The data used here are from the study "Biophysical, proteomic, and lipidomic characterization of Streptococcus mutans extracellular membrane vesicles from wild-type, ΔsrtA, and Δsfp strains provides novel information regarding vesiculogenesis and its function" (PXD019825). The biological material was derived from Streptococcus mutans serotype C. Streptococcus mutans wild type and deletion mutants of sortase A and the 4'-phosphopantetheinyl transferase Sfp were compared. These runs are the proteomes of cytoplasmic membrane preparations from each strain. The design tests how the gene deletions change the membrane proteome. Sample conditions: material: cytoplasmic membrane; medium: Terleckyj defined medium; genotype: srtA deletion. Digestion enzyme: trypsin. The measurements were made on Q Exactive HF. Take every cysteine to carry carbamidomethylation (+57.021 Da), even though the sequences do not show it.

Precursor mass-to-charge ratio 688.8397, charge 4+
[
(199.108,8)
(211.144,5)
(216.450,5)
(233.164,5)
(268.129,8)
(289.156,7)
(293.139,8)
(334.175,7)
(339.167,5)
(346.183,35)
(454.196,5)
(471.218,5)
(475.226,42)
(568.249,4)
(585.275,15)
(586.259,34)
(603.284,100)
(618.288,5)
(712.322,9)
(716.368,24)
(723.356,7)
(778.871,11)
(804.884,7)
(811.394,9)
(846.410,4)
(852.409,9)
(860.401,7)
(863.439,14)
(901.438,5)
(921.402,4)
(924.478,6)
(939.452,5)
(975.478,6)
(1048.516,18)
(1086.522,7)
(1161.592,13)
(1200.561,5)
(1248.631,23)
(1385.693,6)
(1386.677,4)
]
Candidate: GIYPTSANFSTDLHSLGQFIQEGNR, probability 90%
Mods: none
Molecular formula: C121H182N34O40
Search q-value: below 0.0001
Protein match: Glucose-6-phosphate isomerase (pgi, Q9X670)
Residues: 299-323
Protein's organism: Streptococcus mutans
Neutral mass: 2751.330 Da
Stretches of unproven order: G1-Y3, P4-F9, S10-L13, G17-Q18, G23-R25
Assigned peaks: 199.108 [PT internal] | 293.139 [y5-H2O++] | 334.175 [b3+] | 346.183 [y3+] | 471.218 [PTSAN internal] | 475.226 [y4+] | 585.275 [y5-H2O+] | 586.259 [y5-NH3+] | 603.284 [y5+] | 618.288 [PTSANF internal] | 716.368 [y6+] | 846.410 [y7-NH3+] | 863.439 [y7+] | 901.438 [y16++] | 1048.516 [y9+] | 1161.592 [y10+] | 1248.631 [y11+] | 1385.693 [y12+]